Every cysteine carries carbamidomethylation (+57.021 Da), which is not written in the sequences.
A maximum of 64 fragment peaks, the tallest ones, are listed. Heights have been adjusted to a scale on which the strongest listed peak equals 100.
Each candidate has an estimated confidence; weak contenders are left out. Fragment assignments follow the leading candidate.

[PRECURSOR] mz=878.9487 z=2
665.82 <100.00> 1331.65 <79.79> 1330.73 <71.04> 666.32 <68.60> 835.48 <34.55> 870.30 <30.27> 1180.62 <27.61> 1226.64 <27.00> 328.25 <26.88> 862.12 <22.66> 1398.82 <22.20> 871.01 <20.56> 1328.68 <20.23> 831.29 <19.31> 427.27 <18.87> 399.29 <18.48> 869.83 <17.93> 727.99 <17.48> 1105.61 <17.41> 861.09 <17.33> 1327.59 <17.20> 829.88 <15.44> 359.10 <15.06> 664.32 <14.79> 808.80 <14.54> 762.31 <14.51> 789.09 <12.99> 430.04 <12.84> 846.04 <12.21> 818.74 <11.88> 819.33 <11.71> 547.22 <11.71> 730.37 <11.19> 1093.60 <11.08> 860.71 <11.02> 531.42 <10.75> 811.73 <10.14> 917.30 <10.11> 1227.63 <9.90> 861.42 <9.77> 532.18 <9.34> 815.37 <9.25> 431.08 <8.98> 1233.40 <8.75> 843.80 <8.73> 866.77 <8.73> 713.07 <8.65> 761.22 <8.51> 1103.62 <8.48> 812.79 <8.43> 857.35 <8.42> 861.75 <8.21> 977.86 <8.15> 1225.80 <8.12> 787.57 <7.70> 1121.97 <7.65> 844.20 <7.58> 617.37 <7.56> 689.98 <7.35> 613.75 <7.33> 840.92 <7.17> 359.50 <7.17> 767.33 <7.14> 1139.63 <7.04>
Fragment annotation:
359.10,y3
430.04,y4
664.32,y6
1105.61,y10
1233.40,y12
617.37,y12++
1330.73,y13
665.82,y13++
328.25,b3
427.27,b4
1093.60,b11
1327.59,b13
1398.82,b14
819.33,b9-H2O
399.29,a4
870.30,precursor-H2O++
Peptide call: LDVVPGAGQQQYAAPSR [90%]
Mods: none
Calculated monoisotopic mass: 1755.8904 Da
Explained intensity: 36%
Bonds covered: 7 of 16
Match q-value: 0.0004
Protein match: Uncharacterized protein (AB1Y20_018721, A0AB34JS94)
Precursor neutral mass: 1755.883 Da

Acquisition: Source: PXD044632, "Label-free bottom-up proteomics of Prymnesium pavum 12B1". The sample comes from Prymnesium parvum. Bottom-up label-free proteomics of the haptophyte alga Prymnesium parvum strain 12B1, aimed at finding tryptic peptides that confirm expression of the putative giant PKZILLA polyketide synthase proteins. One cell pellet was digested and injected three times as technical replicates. The proteins underwent trypsin digestion. Tandem mass spectra were obtained on Orbitrap Fusion by means of CID fragmentation. Fragments were measured at unit resolution, so match them within 0.5 m/z.